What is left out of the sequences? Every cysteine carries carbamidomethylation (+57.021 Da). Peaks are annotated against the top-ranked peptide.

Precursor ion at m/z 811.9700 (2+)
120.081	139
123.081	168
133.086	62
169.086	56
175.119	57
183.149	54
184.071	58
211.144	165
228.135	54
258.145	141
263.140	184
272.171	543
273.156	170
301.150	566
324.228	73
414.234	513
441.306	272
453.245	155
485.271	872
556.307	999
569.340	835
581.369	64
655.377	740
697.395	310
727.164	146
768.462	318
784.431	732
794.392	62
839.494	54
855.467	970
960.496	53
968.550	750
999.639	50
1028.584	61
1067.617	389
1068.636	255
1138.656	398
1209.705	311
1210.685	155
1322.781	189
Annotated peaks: 175.119 -> y1 | 272.171 -> y2 | 569.340 -> y5 | 697.395 -> y6 | 784.431 -> y7 | 855.467 -> y8 | 968.550 -> y9 | 1067.617 -> y10 | 1138.656 -> y11 | 1209.705 -> y12 | 1322.781 -> y13 | 301.150 -> b3 | 414.234 -> b4 | 485.271 -> b5 | 556.307 -> b6 | 655.377 -> b7 | 768.462 -> b8 | 839.494 -> b9 | 184.071 -> b2-H2O | 273.156 -> a3 | 183.149 -> internal IP-CO | 211.144 -> internal IP
Proposed sequence: [+43.0058]-TGVLAAVLASQPSIPR [0.90]
Modified residues: carbamylation on the N-terminus
Calculated mass: 1621.9152 Da
Bonds covered: 11 of 15
Taxon: Homo sapiens
Precursor neutral mass: 1621.925 Da
Order not shown by the fragments: T1-V3, P12-I14

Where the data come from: The origin of the sample is Homo sapiens. Experimental condition: run type: fraction series; strain: HEK293; material: cells; fraction: 08. For digestion, trypsin was used. Which fragmentation method? HCD.